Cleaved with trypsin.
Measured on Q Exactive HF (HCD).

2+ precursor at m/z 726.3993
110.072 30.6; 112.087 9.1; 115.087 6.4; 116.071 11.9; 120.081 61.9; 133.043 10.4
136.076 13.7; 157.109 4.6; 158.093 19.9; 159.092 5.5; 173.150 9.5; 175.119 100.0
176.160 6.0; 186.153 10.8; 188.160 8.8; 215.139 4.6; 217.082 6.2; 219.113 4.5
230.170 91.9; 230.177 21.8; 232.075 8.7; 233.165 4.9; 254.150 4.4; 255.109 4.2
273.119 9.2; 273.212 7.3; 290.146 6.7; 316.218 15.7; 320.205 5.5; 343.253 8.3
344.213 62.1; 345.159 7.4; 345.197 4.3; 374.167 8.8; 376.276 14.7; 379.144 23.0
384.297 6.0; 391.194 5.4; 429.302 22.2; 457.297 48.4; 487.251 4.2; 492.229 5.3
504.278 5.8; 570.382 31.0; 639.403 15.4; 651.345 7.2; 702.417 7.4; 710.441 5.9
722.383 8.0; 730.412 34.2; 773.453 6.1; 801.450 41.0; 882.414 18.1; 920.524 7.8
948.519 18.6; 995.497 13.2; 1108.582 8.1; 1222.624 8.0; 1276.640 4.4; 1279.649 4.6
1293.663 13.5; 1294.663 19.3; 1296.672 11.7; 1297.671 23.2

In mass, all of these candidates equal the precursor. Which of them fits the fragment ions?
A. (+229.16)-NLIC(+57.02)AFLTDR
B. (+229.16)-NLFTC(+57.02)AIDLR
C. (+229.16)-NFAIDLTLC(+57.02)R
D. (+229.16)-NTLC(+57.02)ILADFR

A.

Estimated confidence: almost certain, 99%
Annotated peaks: 112.087 -> imm(R-17) | 120.081 -> imm(F) | 133.043 -> imm(C(cam)) | 157.109 -> y1-18 | 158.093 -> y1-17 | 175.119 -> y1 | 215.139 -> internal LT | 217.082 -> internal TD | 219.113 -> internal AF | 230.170 -> intact tag | 232.075 -> internal C(+57.02)A | 273.119 -> y2-17 | 290.146 -> y2 | 316.218 -> a1 | 344.213 -> b1 | 345.159 -> internal IC(+57.02)A | 374.167 -> y3-17 | 379.144 -> internal C(+57.02)AF | 391.194 -> y3 | 429.302 -> a2 | 457.297 -> b2 | 487.251 -> y4-17 | 492.229 -> internal IC(+57.02)AF | 504.278 -> y4 | 570.382 -> b3 | 651.345 -> y5 | 702.417 -> a4 | 722.383 -> y6 | 730.412 -> b4 | 773.453 -> a5 | 801.450 -> b5 | 882.414 -> y7 | 920.524 -> a6 | 948.519 -> b6 | 995.497 -> y8 | 1108.582 -> y9